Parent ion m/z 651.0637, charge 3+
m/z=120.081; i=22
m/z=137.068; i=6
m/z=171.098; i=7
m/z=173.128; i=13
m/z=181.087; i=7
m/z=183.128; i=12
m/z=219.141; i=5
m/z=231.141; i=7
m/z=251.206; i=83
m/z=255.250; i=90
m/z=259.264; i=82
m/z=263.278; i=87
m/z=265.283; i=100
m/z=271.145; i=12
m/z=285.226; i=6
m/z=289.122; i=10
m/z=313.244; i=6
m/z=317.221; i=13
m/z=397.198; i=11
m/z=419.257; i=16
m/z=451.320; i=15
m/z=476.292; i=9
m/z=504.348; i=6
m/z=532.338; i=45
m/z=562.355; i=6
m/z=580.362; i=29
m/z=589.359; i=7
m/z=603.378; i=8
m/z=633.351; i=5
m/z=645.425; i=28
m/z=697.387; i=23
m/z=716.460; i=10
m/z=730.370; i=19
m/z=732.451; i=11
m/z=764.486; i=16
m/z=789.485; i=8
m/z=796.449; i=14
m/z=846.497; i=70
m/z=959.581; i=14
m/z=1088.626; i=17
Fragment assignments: 419.257 = b1 | 451.320 = y1 | 504.348 = a2 | 532.338 = b2 | 562.355 = y2-H2O | 580.362 = y2 | 645.425 = b3 | 732.451 = b4 | 764.486 = y4 | 789.485 = b5 | 846.497 = b6 | 959.581 = b7 | 1088.626 = b8
Candidate: (tmtpro)-NIISGGLEVLAEK(tmtpro), probability 0.99
Mods: a TMTpro tag on the N-terminus and a TMTpro tag on K13
Elemental formula: C75[13C]14H153N17[15N]4O26
Error: +2.4 ppm
Precursor neutral mass: 1950.169 Da
Specificity: one end was not made by the enzyme
Order taken from the database: L10-A11

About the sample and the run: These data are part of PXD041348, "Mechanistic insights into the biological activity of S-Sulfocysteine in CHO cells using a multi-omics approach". Sampled organism(s): Cricetulus griseus. Sample conditions: run type: fraction series; strain: CHO-K1 GS; material: cells; extract: tryptic peptides, high pH reversed-phase fraction; fraction: fraction 3. Digestion of the proteins employed trypsin. Measurements were performed with timsTOF Pro as the instrument.